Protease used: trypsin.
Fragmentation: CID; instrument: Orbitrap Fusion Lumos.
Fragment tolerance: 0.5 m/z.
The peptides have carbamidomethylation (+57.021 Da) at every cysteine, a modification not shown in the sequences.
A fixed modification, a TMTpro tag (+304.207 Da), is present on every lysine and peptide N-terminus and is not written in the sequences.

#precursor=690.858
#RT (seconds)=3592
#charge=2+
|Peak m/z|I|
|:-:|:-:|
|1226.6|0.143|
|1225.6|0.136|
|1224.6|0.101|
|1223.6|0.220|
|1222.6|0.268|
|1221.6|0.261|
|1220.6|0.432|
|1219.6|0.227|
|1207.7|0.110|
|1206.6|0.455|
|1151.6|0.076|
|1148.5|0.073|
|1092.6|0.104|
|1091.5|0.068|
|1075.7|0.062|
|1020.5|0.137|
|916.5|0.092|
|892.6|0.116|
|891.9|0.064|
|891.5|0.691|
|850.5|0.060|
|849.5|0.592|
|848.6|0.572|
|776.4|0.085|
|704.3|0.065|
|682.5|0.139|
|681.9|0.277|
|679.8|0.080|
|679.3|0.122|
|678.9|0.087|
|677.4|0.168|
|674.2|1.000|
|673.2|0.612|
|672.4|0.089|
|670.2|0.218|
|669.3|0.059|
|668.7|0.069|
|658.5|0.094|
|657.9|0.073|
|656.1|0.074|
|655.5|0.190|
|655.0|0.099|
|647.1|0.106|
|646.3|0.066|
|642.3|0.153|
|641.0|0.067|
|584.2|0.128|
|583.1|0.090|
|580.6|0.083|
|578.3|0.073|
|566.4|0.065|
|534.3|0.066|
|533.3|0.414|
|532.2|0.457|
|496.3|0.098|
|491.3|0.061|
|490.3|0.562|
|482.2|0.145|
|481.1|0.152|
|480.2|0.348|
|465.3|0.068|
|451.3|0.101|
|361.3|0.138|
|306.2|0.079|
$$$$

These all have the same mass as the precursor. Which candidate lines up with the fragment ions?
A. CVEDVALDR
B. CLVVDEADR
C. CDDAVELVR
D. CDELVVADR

B
Looking at matched b and y ions, we get 4 for A, 12 for B, 4 for C and 8 for D.

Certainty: 0.99
Ions assigned: 361.3 [y3] | 465.3 [b1] | 490.3 [y4] | 491.3 [y4 isotope] | 578.3 [b2] | 677.4 [b3] | 681.9 [parent-H2O^2] | 704.3 [y6] | 776.4 [b4] | 891.5 [b5] | 916.5 [y8] | 1020.5 [b6] | 1091.5 [b7] | 1206.6 [b8] | 1207.7 [b8 isotope]